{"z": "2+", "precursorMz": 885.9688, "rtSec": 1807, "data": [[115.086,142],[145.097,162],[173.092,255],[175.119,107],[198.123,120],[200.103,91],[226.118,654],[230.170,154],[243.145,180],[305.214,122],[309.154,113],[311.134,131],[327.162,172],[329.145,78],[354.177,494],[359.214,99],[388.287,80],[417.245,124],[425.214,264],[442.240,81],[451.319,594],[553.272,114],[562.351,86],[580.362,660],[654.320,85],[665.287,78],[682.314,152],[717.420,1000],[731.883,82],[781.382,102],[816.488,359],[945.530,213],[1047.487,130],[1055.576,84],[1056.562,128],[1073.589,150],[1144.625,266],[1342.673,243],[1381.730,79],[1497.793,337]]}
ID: TATPQQAQEVHEK[+304.2071] (very strong)
Chemical formula: C69[13C]7H124N20[15N]2O26
Calculated mass: 1769.9233 Da
Explained intensity: 76%
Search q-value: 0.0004
Protein: Triosephosphate isomerase (Tpi1, P17751)
Position in protein: 176-188
Residues whose order the peaks leave open: T1-A2, P4-Q6
Peak annotations: a2 145.097 | b2 173.092 | int PQ-CO 198.123 | int QA 200.103 | int PQ 226.118 | whole tag 305.214 | int AQE-H2O 311.134 | int AQE 329.145 | int PQQ 354.177 | int PQQA 425.214 | y1 451.319 | int PQQAQ 553.272 | y2-H2O 562.351 | y2 580.362 | int PQQAQE 682.314 | y3 717.420 | y4 816.488 | y5 945.530 | y6-H2O 1055.576 | y6-NH3 1056.562 | y6 1073.589 | y7 1144.625 | y10 1497.793

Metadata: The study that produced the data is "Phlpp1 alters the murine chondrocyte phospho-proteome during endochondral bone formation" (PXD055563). This one is from Mus musculus. Sample details: material: chondrocytes; extract: total protein (unenriched); fraction: 06. Peptides were generated by digestion with trypsin. MS used: Orbitrap Fusion Lumos.